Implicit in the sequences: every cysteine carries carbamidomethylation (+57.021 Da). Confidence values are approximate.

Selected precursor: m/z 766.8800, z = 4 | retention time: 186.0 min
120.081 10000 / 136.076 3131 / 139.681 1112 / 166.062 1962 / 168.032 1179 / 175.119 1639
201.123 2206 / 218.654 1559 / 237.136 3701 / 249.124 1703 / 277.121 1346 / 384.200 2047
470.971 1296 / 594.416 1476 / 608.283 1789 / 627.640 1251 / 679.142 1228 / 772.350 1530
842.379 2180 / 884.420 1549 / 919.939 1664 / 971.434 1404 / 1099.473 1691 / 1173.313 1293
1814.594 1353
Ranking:
* VHFISALHGSGVGNLFESIQEAYTCATR (confidence 90%)
Chemical formula: C135H206N38O42S
Monoisotopic mass: 3063.4873 Da
Matched intensity: 64%
Bonds covered: 7 of 27
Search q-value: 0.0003
Taxon: Proteus mirabilis
Precursor neutral mass: 3063.491 Da
Peak assignments: immonium F = 120.081 | immonium Y = 136.076 | y1 = 175.119 | internal IS = 201.123 | b2 = 237.136 | internal FE-CO = 249.124 | internal FE = 277.121 | b3 = 384.200 | y5 = 608.283 | y7 = 842.379 | y8 = 971.434 | y9 = 1099.473

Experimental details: Species listed for the study: Candida albicans and Proteus mirabilis HI4320. The study asks why coinfection of enterocytes with Candida albicans and Proteus mirabilis causes more host cell damage than either microbe alone. For proteomics, P. mirabilis was grown in plain cell culture medium (KBM) or in Candida-conditioned KBM (CCM) for 5 h. Bacterial pellets (proteome) and supernatants (secretome) were analysed to compare hemolysin HpmA abundance. The peptides come from proteins digested with trypsin. Acquisition was done on Q Exactive HF.